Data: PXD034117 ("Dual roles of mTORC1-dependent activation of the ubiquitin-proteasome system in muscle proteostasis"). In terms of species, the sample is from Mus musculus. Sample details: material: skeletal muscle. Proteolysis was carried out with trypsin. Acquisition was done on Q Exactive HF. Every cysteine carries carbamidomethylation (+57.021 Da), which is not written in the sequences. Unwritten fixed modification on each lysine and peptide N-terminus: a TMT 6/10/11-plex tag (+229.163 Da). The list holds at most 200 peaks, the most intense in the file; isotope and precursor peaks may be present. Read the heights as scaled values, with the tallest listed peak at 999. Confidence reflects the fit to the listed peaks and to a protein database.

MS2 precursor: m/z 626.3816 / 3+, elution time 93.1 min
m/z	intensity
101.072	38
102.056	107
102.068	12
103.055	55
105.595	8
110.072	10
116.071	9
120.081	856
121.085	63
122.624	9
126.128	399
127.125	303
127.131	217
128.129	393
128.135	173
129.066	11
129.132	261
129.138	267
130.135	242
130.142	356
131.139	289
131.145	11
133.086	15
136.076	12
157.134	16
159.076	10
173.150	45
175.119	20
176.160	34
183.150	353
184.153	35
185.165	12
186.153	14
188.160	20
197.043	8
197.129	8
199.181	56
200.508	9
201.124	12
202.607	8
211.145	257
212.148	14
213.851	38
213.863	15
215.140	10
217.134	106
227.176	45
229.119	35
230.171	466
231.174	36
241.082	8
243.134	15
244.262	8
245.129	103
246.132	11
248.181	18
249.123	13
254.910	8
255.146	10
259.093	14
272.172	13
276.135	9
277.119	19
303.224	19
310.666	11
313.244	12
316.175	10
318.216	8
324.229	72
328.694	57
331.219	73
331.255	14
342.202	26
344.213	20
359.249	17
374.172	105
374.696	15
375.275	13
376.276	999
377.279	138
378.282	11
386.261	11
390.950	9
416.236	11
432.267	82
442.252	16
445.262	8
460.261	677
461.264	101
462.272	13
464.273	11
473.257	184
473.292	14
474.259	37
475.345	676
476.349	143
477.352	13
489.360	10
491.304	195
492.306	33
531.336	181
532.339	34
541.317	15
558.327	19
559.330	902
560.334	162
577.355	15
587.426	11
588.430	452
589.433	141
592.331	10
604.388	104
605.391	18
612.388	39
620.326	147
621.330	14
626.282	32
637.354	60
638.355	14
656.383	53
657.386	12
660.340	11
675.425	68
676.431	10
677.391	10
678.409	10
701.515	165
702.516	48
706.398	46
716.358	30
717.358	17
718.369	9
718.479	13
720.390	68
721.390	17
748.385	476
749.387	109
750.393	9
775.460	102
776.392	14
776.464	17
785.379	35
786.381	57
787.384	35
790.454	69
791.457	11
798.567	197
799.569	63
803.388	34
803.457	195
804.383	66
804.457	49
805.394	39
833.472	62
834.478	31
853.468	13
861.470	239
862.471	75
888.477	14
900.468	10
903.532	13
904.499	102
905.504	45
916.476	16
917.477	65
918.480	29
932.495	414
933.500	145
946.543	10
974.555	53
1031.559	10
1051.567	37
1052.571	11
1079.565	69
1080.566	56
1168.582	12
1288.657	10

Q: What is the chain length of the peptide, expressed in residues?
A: The peptide has 12 residues.

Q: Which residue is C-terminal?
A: Lysine, K.

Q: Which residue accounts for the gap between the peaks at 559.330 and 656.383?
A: The residue matching the gap of 97.053 is proline (P), residue mass 97.053.

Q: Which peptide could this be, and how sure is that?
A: {"TEVPFEFPLLVK": 0.99}

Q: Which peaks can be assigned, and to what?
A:
- 376.28: y1
- 475.35: y2
- 588.43: y3
- 701.52: y4
- 798.57: y5
- 473.29: y10^3
- 331.22: b1
- 460.26: b2
- 559.33: b3
- 656.38: b4
- 803.46: b5
- 932.50: b6
- 1079.57: b7
- 359.25: y1-NH3
- 442.25: b2-H2O
- 541.32: b3-H2O
- 303.22: a1
- 432.27: a2
- 531.34: a3
- 775.46: a5
- 904.50: a6
- 1051.57: a7
- 183.15: internal PL-CO
- 197.13: internal VP
- 199.18: internal LL-CO
- 201.12: internal EV-CO
- 211.15: internal PL
- 217.13: internal PF-CO
- 227.18: internal LL
- 229.12: internal EV
- 245.13: internal PF
- 249.12: internal FE-CO
- 277.12: internal FE
- 324.23: internal PLL
- 374.17: internal PFE
- 102.06: imm. E
- 120.08: imm. F
- 230.17: intact tag
- 126.13: reporter
- 127.13: reporter
- 127.13: reporter
- 128.13: reporter
- 128.14: reporter
- 129.13: reporter
- 129.14: reporter
- 130.14: reporter
- 130.14: reporter
- 131.14: reporter
- 131.15: reporter
- 121.09: imm. F+i
- 184.15: internal PL-CO+i
- 212.15: internal PL+i
- 231.17: intact tag+i
- 246.13: internal PF+i
- 377.28: y1+i
- 378.28: y1+2i
- 461.26: b2+i
- 462.27: b2+2i
- 476.35: y2+i
- 477.35: y2+2i
- 532.34: a3+i
- 560.33: b3+i
- 589.43: y3+i
- 657.39: b4+i
- 702.52: y4+i
- 776.46: a5+i
- 799.57: y5+i
- 804.46: b5+i
- 905.50: a6+i
- 933.50: b6+i
- 1052.57: a7+i
- 1080.57: b7+i